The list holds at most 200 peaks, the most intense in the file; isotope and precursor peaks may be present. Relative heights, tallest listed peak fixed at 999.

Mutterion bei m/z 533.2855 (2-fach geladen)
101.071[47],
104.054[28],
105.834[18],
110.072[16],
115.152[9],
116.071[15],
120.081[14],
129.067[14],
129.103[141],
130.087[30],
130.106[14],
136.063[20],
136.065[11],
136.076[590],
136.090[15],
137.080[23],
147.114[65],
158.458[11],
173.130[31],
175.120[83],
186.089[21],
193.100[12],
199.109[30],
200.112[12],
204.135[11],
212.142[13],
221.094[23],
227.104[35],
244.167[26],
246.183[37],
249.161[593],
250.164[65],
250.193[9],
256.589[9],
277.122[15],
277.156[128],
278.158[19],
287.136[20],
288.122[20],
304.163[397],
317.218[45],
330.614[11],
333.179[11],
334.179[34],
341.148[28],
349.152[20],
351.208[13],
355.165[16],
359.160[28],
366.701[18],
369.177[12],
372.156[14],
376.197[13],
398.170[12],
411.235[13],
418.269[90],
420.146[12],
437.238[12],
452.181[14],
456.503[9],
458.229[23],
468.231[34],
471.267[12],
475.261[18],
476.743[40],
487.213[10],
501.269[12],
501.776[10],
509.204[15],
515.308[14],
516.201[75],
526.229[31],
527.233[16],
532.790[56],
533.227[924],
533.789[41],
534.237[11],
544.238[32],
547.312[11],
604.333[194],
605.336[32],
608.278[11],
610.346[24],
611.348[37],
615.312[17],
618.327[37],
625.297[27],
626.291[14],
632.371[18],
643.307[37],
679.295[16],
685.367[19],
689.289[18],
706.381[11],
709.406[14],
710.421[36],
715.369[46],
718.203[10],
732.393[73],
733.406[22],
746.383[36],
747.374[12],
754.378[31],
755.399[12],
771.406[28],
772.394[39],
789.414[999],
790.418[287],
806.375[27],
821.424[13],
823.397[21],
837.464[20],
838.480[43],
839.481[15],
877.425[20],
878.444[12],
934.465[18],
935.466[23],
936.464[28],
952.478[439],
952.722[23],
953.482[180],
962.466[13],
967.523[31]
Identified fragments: 147.11 y1+ | 246.18 y2+ | 317.22 y3+ | 418.27 y4+ | 547.31 y5+ | 604.33 y6+ | 732.39 y7+ | 366.70 y7++ | 789.41 y8+ | 952.48 y9+ | 476.74 y9++ | 277.16 b2+ | 334.18 b3+ | 129.10 y1-H2O+ | 130.09 y1-NH3+ | 715.37 y7-NH3+ | 771.41 y8-H2O+ | 772.39 y8-NH3+ | 934.47 y9-H2O+ | 468.23 y9-NH3++ | 249.16 a2+ | 186.09 int. GQ | 193.10 int. YG-CO | 221.09 int. YG | 288.12 int. GET | 349.15 int. YGQ | 359.16 int. GETA | 372.16 int. GQGE | 101.07 Imm-Q | 136.08 Imm-Y | 130.11 y1-H2O+ M+1 | 137.08 Imm-Y M+1 | 250.16 a2+ M+1 | 278.16 b2+ M+1 | 605.34 y6+ M+1 | 790.42 y8+ M+1 | 953.48 y9+ M+1
Top candidate: IYGQGETAVK
Match confidence: 99%
Modifications: none | Chemical formula: C47H76N12O16 | Theoretical neutral mass: 1064.5502 Da | Mass error: +5.8 ppm | Protein's organism: Acididesulfobacillus acetoxydans | Observed mass: 1064.556 Da | Order not fixed by the main ion series: none

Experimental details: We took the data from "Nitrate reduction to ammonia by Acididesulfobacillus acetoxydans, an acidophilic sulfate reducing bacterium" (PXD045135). The sample was sourced from Acididesulfobacillus acetoxydans. Sample details: strain: DSM 29876; material: cells; medium: anoxic basal medium with glycerol and yeast extract; time: mid-exponential phase; treatment: nitrate as electron acceptor (20 mM nitrate). Enzymatic digestion was performed using trypsin. Instrument and fragmentation method: Orbitrap Exploris 480, HCD.